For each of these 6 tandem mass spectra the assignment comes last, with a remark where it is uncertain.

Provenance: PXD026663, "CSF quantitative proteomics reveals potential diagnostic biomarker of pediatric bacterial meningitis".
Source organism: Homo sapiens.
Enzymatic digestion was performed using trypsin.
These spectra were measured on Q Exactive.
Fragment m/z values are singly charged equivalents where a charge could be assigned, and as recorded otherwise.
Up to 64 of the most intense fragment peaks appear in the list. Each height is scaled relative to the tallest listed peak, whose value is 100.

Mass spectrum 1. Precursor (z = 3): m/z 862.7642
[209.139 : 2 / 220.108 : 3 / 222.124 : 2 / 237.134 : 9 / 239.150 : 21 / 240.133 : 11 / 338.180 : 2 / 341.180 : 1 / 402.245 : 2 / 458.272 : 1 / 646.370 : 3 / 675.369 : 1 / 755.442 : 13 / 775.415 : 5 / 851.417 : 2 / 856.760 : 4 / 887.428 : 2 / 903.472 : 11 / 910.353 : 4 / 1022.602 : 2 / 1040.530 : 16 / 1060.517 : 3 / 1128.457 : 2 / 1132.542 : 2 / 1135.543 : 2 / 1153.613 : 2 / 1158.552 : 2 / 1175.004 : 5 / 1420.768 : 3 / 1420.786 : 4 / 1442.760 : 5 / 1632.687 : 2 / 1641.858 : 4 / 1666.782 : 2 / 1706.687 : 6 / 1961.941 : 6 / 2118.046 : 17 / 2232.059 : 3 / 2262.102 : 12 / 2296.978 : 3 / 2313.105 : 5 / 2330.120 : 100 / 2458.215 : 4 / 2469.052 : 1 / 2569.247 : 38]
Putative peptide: QKPDGVFQEDAPVIHQEMIGGLR, carrying a sodium ion in place of a proton (+21.982 Da) at an undetermined site - high
From protein: Complement C3 (C3, P01024)
Neutral mass: 2585.271 Da
Explained peaks: b2-18 at 239.150; b2-17 at 240.133; int(KPD) at 341.180; y4 at 402.245; y6 at 646.370; y12^2+ at 675.369; y7 at 775.415; prec-18^3+ at 856.760; y8 at 903.472; y9 at 1040.530; y10 at 1153.613; y13 at 1420.768; b15-17 at 1666.782; y17 at 1961.941; y19 at 2118.046; y21-17 at 2313.105; y21 at 2330.120; y22 at 2458.215

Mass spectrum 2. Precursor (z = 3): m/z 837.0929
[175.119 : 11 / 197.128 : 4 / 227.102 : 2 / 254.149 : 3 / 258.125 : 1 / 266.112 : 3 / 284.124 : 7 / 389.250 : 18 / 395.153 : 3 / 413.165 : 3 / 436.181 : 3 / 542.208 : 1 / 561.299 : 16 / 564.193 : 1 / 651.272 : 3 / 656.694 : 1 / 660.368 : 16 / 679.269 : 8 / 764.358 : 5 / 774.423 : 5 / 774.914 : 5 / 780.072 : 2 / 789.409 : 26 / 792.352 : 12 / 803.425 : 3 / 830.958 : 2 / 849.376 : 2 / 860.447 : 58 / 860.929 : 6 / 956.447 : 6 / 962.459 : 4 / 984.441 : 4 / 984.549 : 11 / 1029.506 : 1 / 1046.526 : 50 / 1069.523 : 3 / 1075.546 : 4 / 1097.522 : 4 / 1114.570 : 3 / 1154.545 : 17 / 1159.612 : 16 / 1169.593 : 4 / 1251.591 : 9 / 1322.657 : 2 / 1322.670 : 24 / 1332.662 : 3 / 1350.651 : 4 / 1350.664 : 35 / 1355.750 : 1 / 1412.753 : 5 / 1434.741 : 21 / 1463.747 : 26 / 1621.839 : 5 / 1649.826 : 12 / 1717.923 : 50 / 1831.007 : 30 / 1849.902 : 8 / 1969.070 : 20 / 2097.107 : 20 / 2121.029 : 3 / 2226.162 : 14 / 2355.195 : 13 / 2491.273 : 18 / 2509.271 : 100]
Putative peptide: no reliable match
Neutral mass: 2508.257 Da

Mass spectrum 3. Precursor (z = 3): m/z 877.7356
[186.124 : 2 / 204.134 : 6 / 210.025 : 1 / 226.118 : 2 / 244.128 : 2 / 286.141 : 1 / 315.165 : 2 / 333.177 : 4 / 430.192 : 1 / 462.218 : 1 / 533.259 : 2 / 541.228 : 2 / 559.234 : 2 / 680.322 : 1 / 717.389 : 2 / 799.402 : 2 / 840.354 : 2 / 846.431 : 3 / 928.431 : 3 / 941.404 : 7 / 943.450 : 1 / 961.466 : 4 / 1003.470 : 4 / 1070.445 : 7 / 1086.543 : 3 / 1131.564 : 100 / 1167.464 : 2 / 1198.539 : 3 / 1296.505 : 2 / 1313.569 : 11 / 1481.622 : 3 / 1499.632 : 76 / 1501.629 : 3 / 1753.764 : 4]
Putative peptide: unknown
Neutral mass: 2630.185 Da

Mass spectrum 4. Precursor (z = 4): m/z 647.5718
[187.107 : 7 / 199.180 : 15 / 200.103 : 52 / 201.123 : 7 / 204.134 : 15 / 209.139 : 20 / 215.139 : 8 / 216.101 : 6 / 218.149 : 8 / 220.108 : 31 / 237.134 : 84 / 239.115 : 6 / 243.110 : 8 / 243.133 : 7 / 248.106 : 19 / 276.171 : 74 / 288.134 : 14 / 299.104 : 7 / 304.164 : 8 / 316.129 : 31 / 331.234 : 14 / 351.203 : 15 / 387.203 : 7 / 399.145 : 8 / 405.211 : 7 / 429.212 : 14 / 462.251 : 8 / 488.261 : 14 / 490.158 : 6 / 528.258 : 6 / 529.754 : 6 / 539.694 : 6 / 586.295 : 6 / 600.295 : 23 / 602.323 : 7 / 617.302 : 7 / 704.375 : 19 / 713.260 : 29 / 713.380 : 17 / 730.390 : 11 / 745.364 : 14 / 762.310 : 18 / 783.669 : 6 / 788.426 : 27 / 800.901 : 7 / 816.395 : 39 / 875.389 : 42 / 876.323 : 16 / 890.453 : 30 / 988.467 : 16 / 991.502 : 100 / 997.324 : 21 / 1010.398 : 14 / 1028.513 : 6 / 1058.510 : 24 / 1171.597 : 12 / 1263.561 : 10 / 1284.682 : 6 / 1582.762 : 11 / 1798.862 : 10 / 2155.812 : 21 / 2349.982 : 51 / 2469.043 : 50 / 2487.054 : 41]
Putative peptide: (cam)-SMGGKEDLIWELLNQAQEHFGK - low; alternatively SMGGK(cam)EDLIWELLNQAQEHFGK - very low; alternatively SMGGKE(cam)DLIWELLNQAQEHFGK - very low
Localization is not certain.
Neutral mass: 2586.258 Da
Explained peaks for the leading candidate: y2-17 at 187.107; y2 at 204.134; a2 at 248.106; y3 at 351.203; int(IWE) at 429.212; y4 at 488.261; y9^2+ at 529.754; y10^2+ at 586.295; y5 at 617.302; y6 at 745.364; b7 at 762.310; y7 at 816.395; b8 at 875.389; b9 at 988.467; y9 at 1058.510; y10 at 1171.597; y11 at 1284.682; y13-17 at 1582.762

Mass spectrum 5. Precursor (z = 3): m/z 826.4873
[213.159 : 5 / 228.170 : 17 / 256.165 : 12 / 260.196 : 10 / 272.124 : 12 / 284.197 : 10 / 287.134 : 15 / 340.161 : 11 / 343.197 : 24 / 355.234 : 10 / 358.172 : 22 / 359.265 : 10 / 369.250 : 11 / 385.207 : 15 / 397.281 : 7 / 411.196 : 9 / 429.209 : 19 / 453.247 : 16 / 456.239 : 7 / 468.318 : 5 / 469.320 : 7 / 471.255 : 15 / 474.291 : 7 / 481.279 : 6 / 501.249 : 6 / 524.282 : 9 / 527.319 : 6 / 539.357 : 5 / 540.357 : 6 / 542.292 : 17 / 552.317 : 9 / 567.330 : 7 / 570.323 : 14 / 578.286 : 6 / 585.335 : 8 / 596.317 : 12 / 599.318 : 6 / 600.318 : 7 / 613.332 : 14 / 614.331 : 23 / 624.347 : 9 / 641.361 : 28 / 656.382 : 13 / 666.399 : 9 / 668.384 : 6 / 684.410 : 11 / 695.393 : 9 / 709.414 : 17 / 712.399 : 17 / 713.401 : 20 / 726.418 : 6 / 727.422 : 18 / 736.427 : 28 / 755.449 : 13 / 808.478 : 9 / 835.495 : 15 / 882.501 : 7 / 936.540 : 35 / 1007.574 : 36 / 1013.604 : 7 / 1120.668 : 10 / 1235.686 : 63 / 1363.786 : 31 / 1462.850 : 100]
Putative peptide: LAIARLVSAFKLHEQ(deam)LNVPVQK via the M+2 peak - very low; alternatively IKSAHKLLYALEIIEALGKPNR - very low; alternatively LAIARLVSAFKLHEQLN(deam)VPVQK via the M+2 peak - very low
Neutral mass: 2476.440 Da (M+2 peak)
Explained peaks for the leading candidate: b4 at 369.250; y6 at 684.410

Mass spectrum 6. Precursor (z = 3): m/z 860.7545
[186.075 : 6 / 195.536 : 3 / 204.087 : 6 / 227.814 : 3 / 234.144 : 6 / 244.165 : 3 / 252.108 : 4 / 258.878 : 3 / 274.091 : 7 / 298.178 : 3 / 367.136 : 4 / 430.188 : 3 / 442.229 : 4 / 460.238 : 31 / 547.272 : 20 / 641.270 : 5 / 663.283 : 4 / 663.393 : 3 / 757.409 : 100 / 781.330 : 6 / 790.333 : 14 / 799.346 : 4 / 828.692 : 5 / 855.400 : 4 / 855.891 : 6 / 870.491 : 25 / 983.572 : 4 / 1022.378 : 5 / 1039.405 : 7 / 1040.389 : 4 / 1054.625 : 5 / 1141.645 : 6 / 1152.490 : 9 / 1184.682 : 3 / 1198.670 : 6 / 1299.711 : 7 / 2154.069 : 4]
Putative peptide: HNDGKEENDIQ(deam)TGSALLPLSPESK - moderate; alternatively HNDGKEEN(deam)DIQTGSALLPLSPESK - very low
Localization is not certain.
From protein: Receptor-type tyrosine-protein phosphatase zeta (PTPRZ1, P23471)
Neutral mass: 2579.242 Da
Explained peaks for the leading candidate: y2 at 234.144; b2 at 252.108; int(PLS) at 298.178; b3 at 367.136; y4-18 at 442.229; y4 at 460.238; y5 at 547.272; b11^2+ at 641.270; b6-18 at 663.283; y7 at 757.409; b15-18^2+ at 790.333; b15^2+ at 799.346; b16^2+ at 855.891; y8 at 870.491; y9 at 983.572; b9-17 at 1022.378; b9 at 1039.405; y10 at 1054.625; y11 at 1141.645; b10 at 1152.490; y12 at 1198.670; y13 at 1299.711